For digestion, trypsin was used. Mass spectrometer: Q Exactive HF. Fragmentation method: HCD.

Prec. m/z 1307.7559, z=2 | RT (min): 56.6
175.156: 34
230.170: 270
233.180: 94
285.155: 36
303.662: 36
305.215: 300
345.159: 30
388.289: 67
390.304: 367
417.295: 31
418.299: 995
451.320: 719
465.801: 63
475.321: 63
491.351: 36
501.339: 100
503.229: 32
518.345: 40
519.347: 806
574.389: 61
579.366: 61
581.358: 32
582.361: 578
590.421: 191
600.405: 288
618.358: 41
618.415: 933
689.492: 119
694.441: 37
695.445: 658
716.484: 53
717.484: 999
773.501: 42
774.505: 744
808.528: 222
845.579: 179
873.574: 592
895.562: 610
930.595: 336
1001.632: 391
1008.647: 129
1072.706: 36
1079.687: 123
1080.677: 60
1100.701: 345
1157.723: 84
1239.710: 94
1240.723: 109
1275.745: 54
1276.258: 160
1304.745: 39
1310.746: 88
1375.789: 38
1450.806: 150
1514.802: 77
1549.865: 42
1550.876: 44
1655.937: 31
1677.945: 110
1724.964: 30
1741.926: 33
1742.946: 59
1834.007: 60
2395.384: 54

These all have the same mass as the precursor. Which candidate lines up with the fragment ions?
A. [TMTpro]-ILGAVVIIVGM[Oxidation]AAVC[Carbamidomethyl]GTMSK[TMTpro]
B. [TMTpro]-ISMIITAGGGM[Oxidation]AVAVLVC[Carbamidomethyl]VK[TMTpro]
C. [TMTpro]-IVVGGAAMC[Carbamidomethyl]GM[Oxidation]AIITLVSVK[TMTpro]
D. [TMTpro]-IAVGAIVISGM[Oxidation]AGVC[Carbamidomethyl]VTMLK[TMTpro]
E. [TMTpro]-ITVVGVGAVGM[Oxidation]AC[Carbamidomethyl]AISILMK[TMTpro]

Candidate E, [TMTpro]-ITVVGVGAVGM[Oxidation]AC[Carbamidomethyl]AISILMK[TMTpro]. Count the b and y ions that match: 2 for A, 2 for B, 3 for C, 4 for D and 22 for E.

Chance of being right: 99%
What each peak is: 717.484 [b4], 418.299 [b1], 618.415 [b3], 519.347 [b2], 774.505 [b5], 451.320 [y1], 695.445 [y3], 895.562 [y5], 873.574 [b6], 582.361 [y2], 1001.632 [b8], 390.304 [a1], 1100.701 [b9], 930.595 [b7], 305.215 [intact tag], 600.405 [b3-H2O], 808.528 [y4], 590.421 [a3], 845.579 [a6], 1450.806 [y11-CH4SO], 1008.647 [y6], 1079.687 [y7], 689.492 [a4], 1677.945 [y14-CH4SO], 1240.723 [y8 M+1], 501.339 [b2-H2O], 1239.710 [y8], 1310.746 [y9], 1157.723 [b10], 1514.802 [y11], 1375.789 [b12], 491.351 [a2], 1072.706 [a9], 285.155 [internal GVGA], 1741.926 [y14], 345.159 [internal C[Carbamidomethyl]AI]